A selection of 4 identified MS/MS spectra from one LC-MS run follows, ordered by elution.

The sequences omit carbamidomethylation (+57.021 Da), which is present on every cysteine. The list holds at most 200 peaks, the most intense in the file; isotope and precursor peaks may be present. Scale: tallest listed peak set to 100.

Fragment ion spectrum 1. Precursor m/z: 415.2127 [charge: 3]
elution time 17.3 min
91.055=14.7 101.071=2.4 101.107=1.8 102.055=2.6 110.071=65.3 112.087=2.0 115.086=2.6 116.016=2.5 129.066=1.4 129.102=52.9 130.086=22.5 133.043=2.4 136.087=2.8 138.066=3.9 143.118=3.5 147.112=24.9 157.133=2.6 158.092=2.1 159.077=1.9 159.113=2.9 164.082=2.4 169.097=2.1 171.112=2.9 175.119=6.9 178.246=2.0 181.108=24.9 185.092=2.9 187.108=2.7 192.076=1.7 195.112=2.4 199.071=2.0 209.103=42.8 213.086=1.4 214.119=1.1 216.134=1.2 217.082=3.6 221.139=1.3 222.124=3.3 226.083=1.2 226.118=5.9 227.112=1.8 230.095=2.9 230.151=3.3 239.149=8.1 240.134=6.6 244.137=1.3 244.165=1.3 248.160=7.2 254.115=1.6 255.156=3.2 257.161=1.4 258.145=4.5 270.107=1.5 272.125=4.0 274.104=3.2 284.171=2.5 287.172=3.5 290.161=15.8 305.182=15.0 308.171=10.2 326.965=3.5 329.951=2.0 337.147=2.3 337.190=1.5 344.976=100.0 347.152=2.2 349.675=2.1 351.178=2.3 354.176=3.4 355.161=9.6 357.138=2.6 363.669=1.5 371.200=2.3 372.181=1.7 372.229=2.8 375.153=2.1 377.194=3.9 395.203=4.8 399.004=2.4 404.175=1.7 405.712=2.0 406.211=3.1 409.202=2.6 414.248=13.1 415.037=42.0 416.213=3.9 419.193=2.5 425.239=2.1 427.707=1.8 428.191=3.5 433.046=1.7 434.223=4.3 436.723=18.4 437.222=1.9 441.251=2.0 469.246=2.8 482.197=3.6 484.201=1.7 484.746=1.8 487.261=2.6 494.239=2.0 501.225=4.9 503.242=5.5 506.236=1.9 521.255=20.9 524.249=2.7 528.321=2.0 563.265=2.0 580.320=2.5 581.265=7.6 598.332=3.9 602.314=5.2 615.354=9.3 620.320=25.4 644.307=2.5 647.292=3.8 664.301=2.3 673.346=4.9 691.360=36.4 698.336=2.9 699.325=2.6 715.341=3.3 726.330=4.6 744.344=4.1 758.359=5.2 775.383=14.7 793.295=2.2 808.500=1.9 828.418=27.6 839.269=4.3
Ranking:
1. QKDPCSRPQK - very high, 99%
PTMs: only the fixed ones
Precursor mass error: +1.9 ppm
Intensity explained: 24%
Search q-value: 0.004
Measured neutral mass: 1242.616 Da
Peak assignments: 101.071 a1 | 101.107 imm K | 112.087 imm R-NH3 | 129.102 y1-H2O | 130.086 y1-NH3 | 133.043 imm C(cam) | 147.112 y1 | 226.118 b4-H2O++ | 239.149 b2-H2O | 240.134 b2-NH3 | 257.161 b2 | 258.145 y2-NH3 | 354.176 b3-H2O | 355.161 b3-NH3 | 372.181 b3 | 372.229 y3 | 409.202 parent-H2O+++ | 427.707 b7-H2O++ | 428.191 b7-NH3++ | 436.723 y7++ | 437.222 y7++ iso1 | 469.246 b4 | 494.239 y8++ | 528.321 y4 | 598.332 y5-NH3 | 615.354 y5 | 758.359 y6-NH3 | 775.383 y6
Likely interfering peptide: HAVSEGTK (2+), giving 209.103 b2 | 248.160 y2 | 305.182 y3 | 308.171 b3 | 395.203 b4 | 434.223 y4 | 521.255 y5 | 524.249 b5 | 581.265 b6 | 620.320 y6 | 691.360 y7

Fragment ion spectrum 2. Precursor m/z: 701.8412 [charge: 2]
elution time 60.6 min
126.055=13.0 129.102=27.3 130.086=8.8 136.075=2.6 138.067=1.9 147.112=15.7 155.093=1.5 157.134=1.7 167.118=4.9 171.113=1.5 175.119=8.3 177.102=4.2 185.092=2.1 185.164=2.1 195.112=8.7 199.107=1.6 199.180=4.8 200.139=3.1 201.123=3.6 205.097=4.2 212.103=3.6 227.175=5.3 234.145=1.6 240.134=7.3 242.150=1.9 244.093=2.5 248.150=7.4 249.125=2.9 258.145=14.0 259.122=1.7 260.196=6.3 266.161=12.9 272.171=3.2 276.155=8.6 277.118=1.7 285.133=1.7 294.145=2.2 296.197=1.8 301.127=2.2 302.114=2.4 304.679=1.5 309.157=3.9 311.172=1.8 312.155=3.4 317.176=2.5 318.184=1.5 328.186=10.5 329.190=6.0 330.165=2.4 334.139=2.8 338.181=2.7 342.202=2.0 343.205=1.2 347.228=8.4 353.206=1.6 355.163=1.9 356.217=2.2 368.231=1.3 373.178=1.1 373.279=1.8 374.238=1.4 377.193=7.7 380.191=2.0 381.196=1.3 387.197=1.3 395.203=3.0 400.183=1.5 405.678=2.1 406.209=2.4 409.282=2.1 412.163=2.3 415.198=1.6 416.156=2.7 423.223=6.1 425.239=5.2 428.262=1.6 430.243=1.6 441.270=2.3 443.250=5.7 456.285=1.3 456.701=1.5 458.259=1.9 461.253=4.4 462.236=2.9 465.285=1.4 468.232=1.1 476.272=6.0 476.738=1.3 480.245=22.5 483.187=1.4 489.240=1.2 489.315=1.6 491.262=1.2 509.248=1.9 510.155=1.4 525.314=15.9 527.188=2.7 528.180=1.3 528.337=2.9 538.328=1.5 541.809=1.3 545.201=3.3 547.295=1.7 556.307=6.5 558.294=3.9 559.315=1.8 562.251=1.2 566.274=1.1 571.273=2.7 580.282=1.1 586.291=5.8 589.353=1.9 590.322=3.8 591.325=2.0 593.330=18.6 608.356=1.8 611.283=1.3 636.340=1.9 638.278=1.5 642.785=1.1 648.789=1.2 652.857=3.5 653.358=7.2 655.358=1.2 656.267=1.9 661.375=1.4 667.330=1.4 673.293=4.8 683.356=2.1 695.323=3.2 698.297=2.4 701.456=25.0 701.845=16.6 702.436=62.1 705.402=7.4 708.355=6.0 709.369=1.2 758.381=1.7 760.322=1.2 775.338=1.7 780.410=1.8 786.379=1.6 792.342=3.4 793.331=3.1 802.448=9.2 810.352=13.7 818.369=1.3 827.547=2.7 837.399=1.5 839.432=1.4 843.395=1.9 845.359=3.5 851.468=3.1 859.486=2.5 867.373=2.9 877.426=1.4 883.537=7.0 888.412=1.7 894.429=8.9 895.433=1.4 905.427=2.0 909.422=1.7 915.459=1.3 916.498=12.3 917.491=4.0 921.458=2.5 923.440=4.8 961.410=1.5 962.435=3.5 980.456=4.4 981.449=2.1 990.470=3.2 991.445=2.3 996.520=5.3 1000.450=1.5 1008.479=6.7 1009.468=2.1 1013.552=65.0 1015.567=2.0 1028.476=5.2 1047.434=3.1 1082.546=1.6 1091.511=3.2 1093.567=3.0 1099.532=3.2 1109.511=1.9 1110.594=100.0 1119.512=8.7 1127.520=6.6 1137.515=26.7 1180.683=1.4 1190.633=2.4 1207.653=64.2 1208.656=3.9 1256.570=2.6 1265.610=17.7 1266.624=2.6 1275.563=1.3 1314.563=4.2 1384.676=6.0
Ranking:
1. HKENWDIGFEK - very high, 99%
PTMs: none
Precursor mass error: +0.1 ppm
Intensity explained: 30%
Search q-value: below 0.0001
Measured neutral mass: 1401.668 Da
Peak assignments: 129.102 y1-H2O | 130.086 y1-NH3 | 147.112 y1 | 248.150 b2-H2O | 258.145 y2-H2O | 266.161 b2 | 276.155 y2 | 334.139 int. GFE | 377.193 b3-H2O | 395.203 b3 | 405.678 b6++ | 415.198 int. WDI | 416.156 int. NWD | 423.223 y3 | 462.236 y4-H2O | 480.245 y4 | 509.248 b4 | 545.201 int. ENWD | 593.330 y5 | 667.330 a5 | 695.323 b5 | 701.845 parent++ | 708.355 y6 | 792.342 b6-H2O | 793.331 b6-NH3 | 810.352 b6 | 894.429 y7 | 895.433 y7 iso1 | 905.427 b7-H2O | 923.440 b7 | 962.435 b8-H2O | 980.456 b8 | 990.470 y8-H2O | 991.445 y8-NH3 | 1008.479 y8 | 1099.532 a9 | 1109.511 b9-H2O | 1119.512 y9-H2O | 1127.520 b9 | 1137.515 y9 | 1256.570 b10 | 1265.610 y10 | 1266.624 y10 iso1

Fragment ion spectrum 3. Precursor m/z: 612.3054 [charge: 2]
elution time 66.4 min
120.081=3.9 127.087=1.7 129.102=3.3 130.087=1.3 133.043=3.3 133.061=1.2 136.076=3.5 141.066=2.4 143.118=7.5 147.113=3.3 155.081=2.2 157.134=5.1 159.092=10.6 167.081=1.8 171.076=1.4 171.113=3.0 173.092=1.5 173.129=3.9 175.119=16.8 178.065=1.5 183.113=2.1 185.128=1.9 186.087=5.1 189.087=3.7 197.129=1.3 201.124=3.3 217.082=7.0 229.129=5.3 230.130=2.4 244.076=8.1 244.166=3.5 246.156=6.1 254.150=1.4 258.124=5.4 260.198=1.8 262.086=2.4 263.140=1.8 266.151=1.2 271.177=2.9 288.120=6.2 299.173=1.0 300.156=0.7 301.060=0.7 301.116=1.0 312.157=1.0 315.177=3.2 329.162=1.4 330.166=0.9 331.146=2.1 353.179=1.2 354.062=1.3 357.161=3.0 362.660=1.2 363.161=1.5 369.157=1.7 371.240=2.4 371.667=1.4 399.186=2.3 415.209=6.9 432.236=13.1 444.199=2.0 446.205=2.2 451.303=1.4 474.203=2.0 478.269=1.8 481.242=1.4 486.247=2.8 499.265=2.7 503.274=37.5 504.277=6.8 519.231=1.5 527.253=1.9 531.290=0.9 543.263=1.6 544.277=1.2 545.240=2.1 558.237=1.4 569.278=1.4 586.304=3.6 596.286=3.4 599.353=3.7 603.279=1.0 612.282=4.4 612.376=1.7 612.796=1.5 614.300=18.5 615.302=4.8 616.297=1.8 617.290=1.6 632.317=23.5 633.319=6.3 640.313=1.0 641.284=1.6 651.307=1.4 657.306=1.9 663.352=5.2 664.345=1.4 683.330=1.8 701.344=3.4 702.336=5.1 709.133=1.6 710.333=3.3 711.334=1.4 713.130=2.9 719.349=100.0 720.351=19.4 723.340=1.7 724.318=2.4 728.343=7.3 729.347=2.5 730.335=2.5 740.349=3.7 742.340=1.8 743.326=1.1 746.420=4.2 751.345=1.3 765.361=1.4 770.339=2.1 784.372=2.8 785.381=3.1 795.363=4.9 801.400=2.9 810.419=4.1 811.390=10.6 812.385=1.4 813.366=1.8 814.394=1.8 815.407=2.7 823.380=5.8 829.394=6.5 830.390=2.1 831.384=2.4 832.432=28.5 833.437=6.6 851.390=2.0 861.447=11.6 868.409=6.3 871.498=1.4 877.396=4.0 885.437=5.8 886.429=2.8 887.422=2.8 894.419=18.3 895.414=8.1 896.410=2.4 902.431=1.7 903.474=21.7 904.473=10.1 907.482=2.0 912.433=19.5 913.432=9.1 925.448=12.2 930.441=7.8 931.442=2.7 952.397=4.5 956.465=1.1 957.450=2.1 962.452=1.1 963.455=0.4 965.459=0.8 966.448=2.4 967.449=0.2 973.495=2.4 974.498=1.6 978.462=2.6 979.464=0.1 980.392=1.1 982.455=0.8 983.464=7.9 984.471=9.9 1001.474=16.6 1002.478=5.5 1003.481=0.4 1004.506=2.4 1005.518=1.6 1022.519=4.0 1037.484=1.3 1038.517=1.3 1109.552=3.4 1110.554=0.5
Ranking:
1. GGAIDFGQAM[+15.9949]LK - high, 90%
PTMs: oxidation on M10
Precursor mass error: -4.4 ppm
Intensity explained: 9%
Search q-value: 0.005
Measured neutral mass: 1222.596 Da
Peak assignments: 120.081 imm F | 129.102 y1-H2O | 130.087 y1-NH3 | 147.113 y1 | 186.087 b3 | 260.198 y2 | 271.177 a4 | 299.173 b4 | 478.269 y4 | 599.353 y6-CH4SO | 663.352 y6 | 728.343 b8-H2O | 729.347 b8-H2O iso1 | 746.420 y7-CH4SO | 810.419 y7 | 861.447 y8-CH4SO | 925.448 y8

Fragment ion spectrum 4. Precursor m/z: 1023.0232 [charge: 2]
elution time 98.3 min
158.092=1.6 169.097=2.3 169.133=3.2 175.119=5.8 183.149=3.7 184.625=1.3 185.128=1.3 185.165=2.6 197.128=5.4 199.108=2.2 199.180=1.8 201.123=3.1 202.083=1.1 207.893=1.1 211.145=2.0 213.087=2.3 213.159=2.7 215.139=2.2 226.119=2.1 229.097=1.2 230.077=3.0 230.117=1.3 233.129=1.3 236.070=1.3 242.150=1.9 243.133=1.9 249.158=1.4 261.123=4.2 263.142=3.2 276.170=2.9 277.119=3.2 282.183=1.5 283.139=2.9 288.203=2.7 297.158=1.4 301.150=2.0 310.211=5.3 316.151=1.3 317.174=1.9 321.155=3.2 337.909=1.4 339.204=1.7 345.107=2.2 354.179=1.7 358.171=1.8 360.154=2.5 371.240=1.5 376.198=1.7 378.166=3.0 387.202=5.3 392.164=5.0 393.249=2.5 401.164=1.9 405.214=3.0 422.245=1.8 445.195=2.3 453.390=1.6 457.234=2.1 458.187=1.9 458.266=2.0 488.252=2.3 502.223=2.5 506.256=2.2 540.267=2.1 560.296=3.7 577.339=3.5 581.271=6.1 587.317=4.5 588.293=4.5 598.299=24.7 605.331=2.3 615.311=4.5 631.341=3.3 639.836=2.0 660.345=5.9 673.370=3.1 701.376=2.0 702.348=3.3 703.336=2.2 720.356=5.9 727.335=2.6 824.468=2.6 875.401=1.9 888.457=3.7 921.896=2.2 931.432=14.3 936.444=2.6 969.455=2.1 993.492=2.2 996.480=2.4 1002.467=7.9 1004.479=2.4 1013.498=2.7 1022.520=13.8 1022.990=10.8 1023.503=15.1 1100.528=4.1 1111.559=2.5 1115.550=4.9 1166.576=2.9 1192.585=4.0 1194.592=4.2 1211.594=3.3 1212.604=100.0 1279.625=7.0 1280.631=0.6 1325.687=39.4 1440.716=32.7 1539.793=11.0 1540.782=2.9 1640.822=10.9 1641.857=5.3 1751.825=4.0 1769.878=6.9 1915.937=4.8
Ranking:
1. KFETVDLPLAGFEPYYR - very high, 99%
PTMs: none
Precursor mass error: +0.6 ppm
Intensity explained: 61%
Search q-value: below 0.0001
Measured neutral mass: 2044.032 Da
Peak assignments: 158.092 y1-NH3 | 175.119 y1 | 183.149 int. LP-CO | 185.128 int. LA | 201.123 int. TV | 211.145 int. LP | 233.129 int. PY-CO | 242.150 int. LAG | 261.123 int. PY | 276.170 b2 | 277.119 int. FE | 282.183 int. PLA | 316.151 int. TVD | 321.155 y2-NH3 | 339.204 int. PLAG | 360.154 int. FET-H2O | 378.166 int. FET | 387.202 b3-H2O | 405.214 b3 | 445.195 int. ETVD | 457.234 b8-NH3++ | 488.252 b4-H2O | 506.256 b4 | 581.271 y4-NH3 | 587.317 b5-H2O | 598.299 y4 | 605.331 b5 | 615.311 int. PLAGFE | 702.348 b6-H2O | 703.336 b6-NH3 | 720.356 b6 | 727.335 y5 | 931.432 y7 | 1002.467 y8 | 1115.550 y9 | 1194.592 y10-H2O | 1212.604 y10 | 1325.687 y11 | 1440.716 y12 | 1539.793 y13 | 1640.822 y14 | 1769.878 y15

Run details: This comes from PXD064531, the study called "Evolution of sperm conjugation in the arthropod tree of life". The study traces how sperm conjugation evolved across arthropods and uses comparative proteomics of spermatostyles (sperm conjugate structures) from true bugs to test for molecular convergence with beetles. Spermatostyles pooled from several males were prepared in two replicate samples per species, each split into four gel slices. Sample conditions: organism: Cuerna striata; material: spermatostyles (pooled from several males); extract: SDS-PAGE gel slice, in-gel tryptic digest; fraction: gel slice 4. The proteins underwent trypsin digestion. Mass spectrometer: Orbitrap Fusion Lumos.